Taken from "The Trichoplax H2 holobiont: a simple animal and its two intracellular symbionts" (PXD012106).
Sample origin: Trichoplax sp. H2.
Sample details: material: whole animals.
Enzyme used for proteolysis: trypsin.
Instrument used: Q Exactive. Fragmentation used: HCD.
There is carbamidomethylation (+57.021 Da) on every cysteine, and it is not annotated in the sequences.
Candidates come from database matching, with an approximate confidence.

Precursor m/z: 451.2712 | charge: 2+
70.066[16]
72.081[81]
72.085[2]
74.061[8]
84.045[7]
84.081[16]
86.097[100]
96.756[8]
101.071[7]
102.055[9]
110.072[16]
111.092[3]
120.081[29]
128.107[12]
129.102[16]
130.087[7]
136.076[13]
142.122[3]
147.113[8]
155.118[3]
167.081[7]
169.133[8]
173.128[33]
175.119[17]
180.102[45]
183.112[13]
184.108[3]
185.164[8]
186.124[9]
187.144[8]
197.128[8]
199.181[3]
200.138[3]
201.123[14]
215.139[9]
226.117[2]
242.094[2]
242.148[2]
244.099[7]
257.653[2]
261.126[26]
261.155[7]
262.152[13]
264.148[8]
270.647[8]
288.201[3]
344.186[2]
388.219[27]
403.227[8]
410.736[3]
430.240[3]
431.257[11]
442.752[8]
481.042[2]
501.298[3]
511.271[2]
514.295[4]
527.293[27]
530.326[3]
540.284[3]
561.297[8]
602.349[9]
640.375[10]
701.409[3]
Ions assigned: 147.113 [y(1)+ +K]; 388.219 [y(4)+ +PSG]; 501.298 [y(5)+ +L]; 602.349 [y(6)+ +T]; 701.409 [y(7)+ +V]; 201.123 [b(2)+ +VT]; 129.102 [y(1)-H2O+]; 130.087 [y(1)-NH3+]; 186.124 [y(2)-H2O+]; 242.148 [y(5)-H2O++]; 183.112 [b(2)-H2O+]; 173.128 [a(2)+]; 442.752 [prec-NH3++]; 187.144 [int(TL-CO)]; 197.128 [int(TL-H2O)]; 215.139 [int(TL)]; 70.066 [imm. P]; 72.081 [imm. V]; 74.061 [imm. T]; 84.081 [imm. K-NH3]; 86.097 [imm. L/I]
Sequence: VTVTLPSGK
Conf.: confident, 99%
Could also be: -
Chemical formula: C40H72N10O13
Calculated mass: 900.5280 Da
Matched intensity: 52%
Observed mass: 900.528 Da
Stretches of unproven order: V1-T2, P6-G8